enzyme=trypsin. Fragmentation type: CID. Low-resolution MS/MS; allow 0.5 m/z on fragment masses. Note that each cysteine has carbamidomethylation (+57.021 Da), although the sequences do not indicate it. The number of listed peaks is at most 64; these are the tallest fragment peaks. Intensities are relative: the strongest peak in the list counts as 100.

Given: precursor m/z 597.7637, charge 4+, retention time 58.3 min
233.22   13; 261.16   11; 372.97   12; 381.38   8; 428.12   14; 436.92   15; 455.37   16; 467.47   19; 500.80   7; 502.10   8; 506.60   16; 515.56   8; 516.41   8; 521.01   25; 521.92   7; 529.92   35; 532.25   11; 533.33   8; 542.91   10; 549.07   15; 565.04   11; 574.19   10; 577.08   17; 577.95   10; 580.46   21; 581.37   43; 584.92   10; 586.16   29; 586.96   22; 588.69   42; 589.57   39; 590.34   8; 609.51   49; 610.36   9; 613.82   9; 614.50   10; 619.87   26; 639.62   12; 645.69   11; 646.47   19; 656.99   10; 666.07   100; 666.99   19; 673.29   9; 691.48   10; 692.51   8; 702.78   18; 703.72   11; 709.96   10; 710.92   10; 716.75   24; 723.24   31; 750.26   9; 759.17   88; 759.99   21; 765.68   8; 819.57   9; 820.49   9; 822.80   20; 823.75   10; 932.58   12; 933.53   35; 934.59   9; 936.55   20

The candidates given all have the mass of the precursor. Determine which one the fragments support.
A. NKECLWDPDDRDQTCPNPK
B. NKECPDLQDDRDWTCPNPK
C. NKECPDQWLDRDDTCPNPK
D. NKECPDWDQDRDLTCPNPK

NKECPDQWLDRDDTCPNPK, choice C.

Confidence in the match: firm
Peaks accounted for: 436.92: b7++ | 455.37: y4+ | 529.92: b8++ | 532.25: b4+ | 609.51: y10++ | 666.07: y11++ | 759.17: y12++ | 822.80: y13++